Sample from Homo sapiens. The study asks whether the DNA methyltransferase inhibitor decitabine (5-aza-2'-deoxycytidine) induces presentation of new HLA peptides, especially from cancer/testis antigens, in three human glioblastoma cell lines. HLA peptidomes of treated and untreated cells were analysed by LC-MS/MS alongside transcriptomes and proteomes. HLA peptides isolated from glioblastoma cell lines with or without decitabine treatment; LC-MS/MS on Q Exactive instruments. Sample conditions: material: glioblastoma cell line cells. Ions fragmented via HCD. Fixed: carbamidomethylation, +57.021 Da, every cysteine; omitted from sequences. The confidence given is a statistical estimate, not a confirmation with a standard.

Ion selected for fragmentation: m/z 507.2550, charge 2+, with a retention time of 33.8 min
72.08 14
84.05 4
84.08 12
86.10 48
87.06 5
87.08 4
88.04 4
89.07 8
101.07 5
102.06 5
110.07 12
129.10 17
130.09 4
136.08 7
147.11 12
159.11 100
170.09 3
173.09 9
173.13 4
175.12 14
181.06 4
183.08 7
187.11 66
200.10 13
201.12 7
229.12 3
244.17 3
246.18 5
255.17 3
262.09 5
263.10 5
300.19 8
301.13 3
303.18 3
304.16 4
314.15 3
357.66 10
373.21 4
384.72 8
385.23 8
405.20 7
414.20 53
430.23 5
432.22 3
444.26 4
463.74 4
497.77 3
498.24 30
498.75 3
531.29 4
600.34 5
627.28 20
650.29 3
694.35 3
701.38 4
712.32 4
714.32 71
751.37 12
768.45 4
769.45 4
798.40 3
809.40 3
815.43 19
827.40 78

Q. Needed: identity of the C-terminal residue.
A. Arginine, symbol R.

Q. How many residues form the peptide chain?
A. 9 amino acid residues.

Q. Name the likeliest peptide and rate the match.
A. SVLSEGHQ[+0.9840]R
Certainty: 99%

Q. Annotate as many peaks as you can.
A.
* 159.11 = a(2)+
* 827.40 = y(7)+
* 714.32 = y(6)+
* 187.11 = b(2)+
* 414.20 = y(7)++
* 86.10 = imm(L/I)
* 498.24 = y(4)+
* 627.28 = y(5)+
* 72.08 = imm(V)
* 175.12 = y(1)+
* 110.07 = imm(H)
* 357.66 = y(6)++
* 300.19 = b(3)+
* 201.12 = int LS
* 405.20 = y(7)-H2O++
* 102.06 = imm(E)
* 463.74 = y(8)++
* 173.13 = int LS-CO
* 84.05 = imm(E-H2O)
* 304.16 = y(2)+
* 314.15 = y(5)++